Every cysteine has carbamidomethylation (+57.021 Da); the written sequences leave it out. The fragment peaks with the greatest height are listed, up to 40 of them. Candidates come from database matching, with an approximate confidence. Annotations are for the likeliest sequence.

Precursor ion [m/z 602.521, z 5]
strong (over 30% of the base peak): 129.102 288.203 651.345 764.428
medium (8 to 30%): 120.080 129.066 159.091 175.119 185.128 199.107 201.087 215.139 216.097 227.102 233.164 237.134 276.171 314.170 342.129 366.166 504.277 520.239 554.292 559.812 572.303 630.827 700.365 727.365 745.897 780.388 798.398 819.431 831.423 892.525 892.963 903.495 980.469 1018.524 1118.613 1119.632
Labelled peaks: y1 175.119; y2 288.203; y4 504.277; y5 651.345; y6 764.428; y7 892.525; y9 1118.613; y9(2+) 559.812; y12(2+) 745.897; y13(2+) 819.431; y14(2+) 892.963; b2 129.066; b3 216.097; b6 572.303; b8 798.398; b6-18 554.292; b8-18 780.388; internal IA 185.128; internal PE-28 199.107; internal AE 201.087; internal PE 227.102; internal FK 276.171; internal EIA 314.170; internal DPE 342.129; internal FKED 520.239; imm(F) 120.080
Suggested sequence: AGSLKDPEIAELFFKEDPEKLFTDLR [very high, 99%]
Mods: none
Protein match: Serine/threonine-protein kinase TAO1 (TAOK1, Q7L7X3)
Organism: Homo sapiens

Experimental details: Sample organism: Homo sapiens. Recorded for this sample: clinical group: histologically normal; time: fetal; material: heart; extract: basic reversed-phase peptide fractionation; method: basic reversed-phase fractionation, LTQ Orbitrap Elite; fraction: 14. The protease here was trypsin. Peptides were fragmented with HCD.